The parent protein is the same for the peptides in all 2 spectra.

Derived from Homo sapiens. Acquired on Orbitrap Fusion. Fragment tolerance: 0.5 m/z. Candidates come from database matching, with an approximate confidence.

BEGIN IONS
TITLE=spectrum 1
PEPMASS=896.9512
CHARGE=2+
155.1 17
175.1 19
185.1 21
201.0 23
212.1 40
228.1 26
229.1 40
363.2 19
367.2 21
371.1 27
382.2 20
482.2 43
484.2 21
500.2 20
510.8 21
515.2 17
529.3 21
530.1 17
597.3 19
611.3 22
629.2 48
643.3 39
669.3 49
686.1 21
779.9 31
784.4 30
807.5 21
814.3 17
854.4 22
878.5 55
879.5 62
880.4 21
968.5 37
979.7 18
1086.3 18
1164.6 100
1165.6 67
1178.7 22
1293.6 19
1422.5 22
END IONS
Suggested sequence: FSK[Label:13C(6)15N(2)]EEPVSSGPEEAVGK[Label:13C(6)15N(2)]
Posterior probability: 0.99
Interpreted peaks:
y1: 155.1
y2: 212.1
y4: 382.2
y10: 968.5
y12: 1164.6
y13: 1293.6
y14: 1422.5
y15^2: 779.9
b3: 371.1
b4: 500.2
b5: 629.2
y16-18^2: 814.3
b4-18: 482.2
b5-18: 611.3
b7-18: 807.5
y12 isotope: 1165.6

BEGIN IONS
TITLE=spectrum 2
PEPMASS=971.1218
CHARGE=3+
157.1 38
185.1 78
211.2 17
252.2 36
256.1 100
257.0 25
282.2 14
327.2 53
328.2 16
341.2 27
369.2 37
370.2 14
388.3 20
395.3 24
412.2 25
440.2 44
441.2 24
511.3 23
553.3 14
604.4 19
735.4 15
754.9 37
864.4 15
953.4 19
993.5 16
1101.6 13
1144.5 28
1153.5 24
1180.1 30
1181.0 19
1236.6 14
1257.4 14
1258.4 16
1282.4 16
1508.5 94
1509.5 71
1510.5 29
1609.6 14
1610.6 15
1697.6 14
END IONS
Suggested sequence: LAALALASSENSSSTPEEC[Carbamidomethyl]EEMSEK[Label:13C(6)15N(2)]PK[Label:13C(6)15N(2)]
Posterior probability: 0.99
Interpreted peaks:
y2: 252.2
y3: 388.3
y5: 604.4
y6: 735.4
y7: 864.4
y8: 993.5
y9: 1153.5
y10: 1282.4
y12: 1508.5
y12^2: 754.9
y13: 1609.6
y20^2: 1144.5
y21^2: 1180.1
y22^2: 1236.6
b2: 185.1
b3: 256.1
b4: 369.2
b5: 440.2
b6: 553.3
a2: 157.1
a4: 341.2
a5: 412.2
y12 isotope: 1509.5
y13 isotope: 1610.6

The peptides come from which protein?
Nucleolar protein 56 (NOP56, O00567).

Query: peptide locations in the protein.
LAALALASSENSSSTPEECEEMSEKPK (454-480), FSKEEPVSSGPEEAVGK (562-578).

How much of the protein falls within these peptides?
44 of its 594 residues (7%).